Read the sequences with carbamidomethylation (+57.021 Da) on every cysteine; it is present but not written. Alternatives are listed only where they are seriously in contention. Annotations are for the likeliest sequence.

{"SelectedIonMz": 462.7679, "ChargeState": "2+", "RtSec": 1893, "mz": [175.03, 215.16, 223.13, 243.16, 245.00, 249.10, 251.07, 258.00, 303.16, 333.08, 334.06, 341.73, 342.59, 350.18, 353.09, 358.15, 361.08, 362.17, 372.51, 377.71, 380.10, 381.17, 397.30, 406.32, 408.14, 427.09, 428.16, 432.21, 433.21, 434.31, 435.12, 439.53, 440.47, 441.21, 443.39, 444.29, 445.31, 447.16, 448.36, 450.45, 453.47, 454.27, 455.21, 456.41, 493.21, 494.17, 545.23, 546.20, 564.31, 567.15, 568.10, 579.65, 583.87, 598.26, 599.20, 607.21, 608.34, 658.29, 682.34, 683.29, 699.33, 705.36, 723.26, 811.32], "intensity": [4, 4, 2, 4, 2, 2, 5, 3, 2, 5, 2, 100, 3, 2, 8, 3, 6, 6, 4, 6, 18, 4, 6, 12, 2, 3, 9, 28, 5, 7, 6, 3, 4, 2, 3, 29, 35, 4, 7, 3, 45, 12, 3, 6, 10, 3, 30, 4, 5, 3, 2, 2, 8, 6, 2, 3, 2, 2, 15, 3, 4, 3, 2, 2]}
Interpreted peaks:
y1+	175.03
y3+	361.08
y4+	432.21
y5+	545.23
y6+	682.34
y6++	341.73
y7+	811.32
y7++	406.32
b2+	243.16
b3+	380.10
b4+	493.21
b5+	564.31
a2+	215.16
parent-H2O++	453.47
b3+ 13C	381.17
y4+ 13C	433.21
b4+ 13C	494.17
y6+ 13C	683.29
Assignment: LEHLASVR
Confidence: 99%
Could also be: nothing close
Calculated monoisotopic mass: 923.5189 Da
Precursor error: +2.6 ppm
Share of listed intensity explained: 55%
Cleavage: one end was not made by the enzyme

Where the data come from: Precursors were fragmented using CID; instrument: Orbitrap Fusion ETD. The fragment scans are low resolution (about ±0.5 m/z). No biological sample was used; the peptides were synthesised.